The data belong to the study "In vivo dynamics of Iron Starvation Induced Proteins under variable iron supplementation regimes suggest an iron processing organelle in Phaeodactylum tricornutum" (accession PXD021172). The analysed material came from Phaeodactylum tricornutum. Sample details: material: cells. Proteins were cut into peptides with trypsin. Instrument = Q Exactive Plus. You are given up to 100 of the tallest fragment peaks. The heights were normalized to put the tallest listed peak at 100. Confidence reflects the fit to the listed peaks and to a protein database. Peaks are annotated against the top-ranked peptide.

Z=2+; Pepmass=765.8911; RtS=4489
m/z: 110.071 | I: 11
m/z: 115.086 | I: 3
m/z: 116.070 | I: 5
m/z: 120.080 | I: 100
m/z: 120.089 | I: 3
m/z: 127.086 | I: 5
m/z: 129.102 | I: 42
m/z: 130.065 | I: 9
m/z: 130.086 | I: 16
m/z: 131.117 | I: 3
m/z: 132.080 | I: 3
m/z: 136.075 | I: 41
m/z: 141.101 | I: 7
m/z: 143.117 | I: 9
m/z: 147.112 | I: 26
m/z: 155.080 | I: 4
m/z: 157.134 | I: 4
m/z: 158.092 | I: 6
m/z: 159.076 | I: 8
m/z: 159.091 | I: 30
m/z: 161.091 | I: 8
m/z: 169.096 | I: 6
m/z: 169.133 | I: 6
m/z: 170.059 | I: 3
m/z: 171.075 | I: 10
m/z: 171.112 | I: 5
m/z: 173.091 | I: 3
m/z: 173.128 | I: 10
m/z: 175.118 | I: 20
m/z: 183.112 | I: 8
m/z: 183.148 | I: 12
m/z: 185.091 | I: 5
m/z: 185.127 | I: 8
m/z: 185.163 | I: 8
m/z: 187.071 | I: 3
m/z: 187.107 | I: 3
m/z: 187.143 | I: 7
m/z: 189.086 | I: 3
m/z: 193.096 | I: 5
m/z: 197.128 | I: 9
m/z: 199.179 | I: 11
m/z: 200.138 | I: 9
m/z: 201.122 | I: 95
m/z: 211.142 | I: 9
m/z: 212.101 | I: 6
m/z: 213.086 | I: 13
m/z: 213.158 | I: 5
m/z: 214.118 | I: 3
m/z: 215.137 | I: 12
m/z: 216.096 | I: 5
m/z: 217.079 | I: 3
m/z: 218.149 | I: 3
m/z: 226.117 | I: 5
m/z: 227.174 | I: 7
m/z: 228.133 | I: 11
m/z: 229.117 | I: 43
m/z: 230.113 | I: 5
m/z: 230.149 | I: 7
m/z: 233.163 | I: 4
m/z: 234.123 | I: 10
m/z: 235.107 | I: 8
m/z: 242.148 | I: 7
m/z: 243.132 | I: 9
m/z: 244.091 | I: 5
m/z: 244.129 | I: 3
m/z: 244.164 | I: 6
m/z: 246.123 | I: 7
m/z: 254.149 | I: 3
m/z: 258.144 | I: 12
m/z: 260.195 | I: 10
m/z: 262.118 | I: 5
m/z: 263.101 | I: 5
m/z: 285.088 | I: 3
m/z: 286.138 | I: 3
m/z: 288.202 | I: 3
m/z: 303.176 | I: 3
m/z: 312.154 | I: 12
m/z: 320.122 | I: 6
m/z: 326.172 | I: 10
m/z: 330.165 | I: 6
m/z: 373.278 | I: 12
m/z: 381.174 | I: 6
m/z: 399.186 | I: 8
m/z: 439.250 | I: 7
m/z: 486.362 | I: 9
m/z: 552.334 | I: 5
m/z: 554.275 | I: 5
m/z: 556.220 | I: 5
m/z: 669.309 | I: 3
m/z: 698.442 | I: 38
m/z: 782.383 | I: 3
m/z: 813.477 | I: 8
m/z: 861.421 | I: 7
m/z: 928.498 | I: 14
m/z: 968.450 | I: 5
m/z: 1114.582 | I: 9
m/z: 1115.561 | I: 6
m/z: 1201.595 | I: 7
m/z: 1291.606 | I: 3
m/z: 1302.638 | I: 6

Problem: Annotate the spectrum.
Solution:
* 201.122 = a2
* 229.117 = b2
* 129.102 = y1-H2O
* 698.442 = y6
* 159.091 = immonium W
* 147.112 = y1
* 130.086 = y1-NH3
* 928.498 = y8
* 312.154 = b3-H2O
* 373.278 = y3
* 326.172 = int. PDI
* 260.195 = y2
* 486.362 = y4
* 1114.582 = y9
* 399.186 = b4-H2O
* 813.477 = y7
* 439.250 = int. PDIL
* 1201.595 = y10
* 330.165 = b3
* 1302.638 = y11
* 552.334 = int. PDILL

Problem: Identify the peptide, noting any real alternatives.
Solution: DITSWDDPDILLK
Probability: 99%
Competing matches: none

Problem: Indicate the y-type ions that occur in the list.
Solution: y1, y2, y3, y4, y6, y7, y8, y9, y10 and y11.

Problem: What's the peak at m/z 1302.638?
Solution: m/z 1302.638 is y11: the last 11 residues (TSWDDPDILLK), charge 1+.

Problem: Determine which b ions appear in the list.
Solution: b2 and b3.

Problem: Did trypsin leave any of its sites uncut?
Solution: No missed cleavages.